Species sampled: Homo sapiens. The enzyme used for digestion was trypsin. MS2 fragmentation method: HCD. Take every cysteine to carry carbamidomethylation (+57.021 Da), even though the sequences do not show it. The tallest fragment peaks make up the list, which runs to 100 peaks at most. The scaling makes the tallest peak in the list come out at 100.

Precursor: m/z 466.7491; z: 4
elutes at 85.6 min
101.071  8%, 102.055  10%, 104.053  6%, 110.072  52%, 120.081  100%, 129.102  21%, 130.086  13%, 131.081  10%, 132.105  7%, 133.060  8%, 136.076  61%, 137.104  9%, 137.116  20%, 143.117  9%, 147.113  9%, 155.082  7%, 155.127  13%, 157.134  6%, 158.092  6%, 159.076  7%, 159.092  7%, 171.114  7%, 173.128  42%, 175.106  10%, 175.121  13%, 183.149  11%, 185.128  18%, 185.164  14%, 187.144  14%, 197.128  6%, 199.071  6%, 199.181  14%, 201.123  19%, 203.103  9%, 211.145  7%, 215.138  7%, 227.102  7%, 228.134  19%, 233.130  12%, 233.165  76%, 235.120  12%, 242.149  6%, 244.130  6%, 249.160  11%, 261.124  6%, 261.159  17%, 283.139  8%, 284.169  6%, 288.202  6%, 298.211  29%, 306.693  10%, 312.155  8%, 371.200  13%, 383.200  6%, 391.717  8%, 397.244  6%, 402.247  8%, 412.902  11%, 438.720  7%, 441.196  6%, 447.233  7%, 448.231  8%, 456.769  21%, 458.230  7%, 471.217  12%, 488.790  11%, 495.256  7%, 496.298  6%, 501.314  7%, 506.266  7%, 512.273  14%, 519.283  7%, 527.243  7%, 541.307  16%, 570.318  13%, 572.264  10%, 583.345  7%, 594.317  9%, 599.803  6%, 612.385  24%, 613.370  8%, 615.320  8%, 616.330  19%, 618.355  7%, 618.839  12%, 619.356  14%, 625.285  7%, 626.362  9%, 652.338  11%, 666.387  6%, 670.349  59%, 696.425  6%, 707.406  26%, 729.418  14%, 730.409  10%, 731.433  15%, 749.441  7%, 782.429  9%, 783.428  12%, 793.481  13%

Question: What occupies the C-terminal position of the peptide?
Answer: Arginine, written R.

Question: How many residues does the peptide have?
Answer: 17 residues.

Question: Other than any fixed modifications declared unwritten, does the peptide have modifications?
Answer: No, there is none to report.

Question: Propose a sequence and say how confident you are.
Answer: KDPEGTPYINHPIGVAR [firm, 99%]

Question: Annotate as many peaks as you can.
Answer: imm. E = 102.055, imm. H = 110.072, imm. Y = 136.076, y1-NH3 = 158.092, y1 = 175.121, b2-NH3 = 227.102, b2 = 244.130, y6^2 = 306.693, y4 = 402.247, y11^3 = 412.902, y9^2 = 488.790, b5 = 527.243, y10^2 = 570.318, y6 = 612.385, y11^2 = 618.839, y7 = 749.441

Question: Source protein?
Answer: Guanosine-3',5'-bis(diphosphate) 3'-pyrophosphohydrolase MESH1 (HDDC3, Q8N4P3), residues 25 to 41.

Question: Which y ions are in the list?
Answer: y1, y4, y6, y7, y9, y10 and y11.